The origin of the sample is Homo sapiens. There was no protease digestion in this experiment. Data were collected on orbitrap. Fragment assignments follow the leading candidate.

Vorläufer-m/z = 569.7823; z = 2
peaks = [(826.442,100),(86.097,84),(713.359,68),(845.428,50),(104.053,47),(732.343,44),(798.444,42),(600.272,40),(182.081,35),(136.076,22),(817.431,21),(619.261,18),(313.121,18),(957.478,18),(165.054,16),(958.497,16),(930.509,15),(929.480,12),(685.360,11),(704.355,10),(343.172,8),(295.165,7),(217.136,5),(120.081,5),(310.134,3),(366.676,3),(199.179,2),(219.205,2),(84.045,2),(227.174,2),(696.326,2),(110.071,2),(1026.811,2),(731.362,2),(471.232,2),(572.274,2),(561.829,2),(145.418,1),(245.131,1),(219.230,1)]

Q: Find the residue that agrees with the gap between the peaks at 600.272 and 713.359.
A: The gap comes to 113.087. The residue that fits is leucine or isoleucine (L/I), residue mass 113.084.

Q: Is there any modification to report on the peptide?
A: No reportable modification.

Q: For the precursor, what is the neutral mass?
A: Take the m/z, subtract 1.00728, multiply what remains by 2, and you get 1137.550 Da.

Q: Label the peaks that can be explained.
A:
mz,ion
826.442,b7
86.097,imm. L/I
713.359,b6
104.053,imm. M
798.444,a7
600.272,b5
182.081,y1
136.076,imm. Y
313.121,y2
957.478,b8
685.360,a6
343.172,b3
217.136,int(LM-CO)
199.179,int(LL-CO)
84.045,imm. E-H2O
227.174,int(LL)
696.326,b6-NH3
471.232,b4
245.131,int(LM)

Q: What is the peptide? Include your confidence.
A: RADQELLMY, probability 99%

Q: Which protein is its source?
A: Guanine nucleotide-binding protein G(I)/G(S)/G(T) subunit beta-2 (GNB2, P62879), residues 256 to 264.

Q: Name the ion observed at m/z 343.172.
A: The peak at m/z 343.172 is assigned to b3, which represents the first 3 residues (RAD), charge 1+.

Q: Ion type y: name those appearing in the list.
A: y1 and y2.